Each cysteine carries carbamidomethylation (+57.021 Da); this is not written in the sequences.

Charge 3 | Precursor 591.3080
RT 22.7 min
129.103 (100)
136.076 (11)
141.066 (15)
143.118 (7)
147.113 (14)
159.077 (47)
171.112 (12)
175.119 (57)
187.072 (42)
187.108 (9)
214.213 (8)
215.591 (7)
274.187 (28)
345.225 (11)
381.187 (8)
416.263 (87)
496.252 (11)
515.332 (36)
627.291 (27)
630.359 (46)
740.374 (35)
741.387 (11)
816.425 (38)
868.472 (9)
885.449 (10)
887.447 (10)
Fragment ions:
- 175.119: y1 +R
- 274.187: y2 +V
- 345.225: y3 +A
- 416.263: y4 +A
- 515.332: y5 +V
- 630.359: y6 +D
- 816.425: y8 +GE
- 187.072: b2 +GE
- 741.387: y7-18
- 159.077: a2
- 143.118: int VA-28
- 171.112: int VA
Sequences that fit:
1. GEIKKAEEAGEDVAAVR	0.90
Formula: C74H126N22O28
Precursor error: -5.1 ppm
Explained intensity: 61%
Cleavages seen: 8 of 16
Observed mass: 1770.902 Da

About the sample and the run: The biological source of the sample is Microbacterium sp. The sample: strain: HG3. Digestion: trypsin. The instrument used was Q Exactive HF.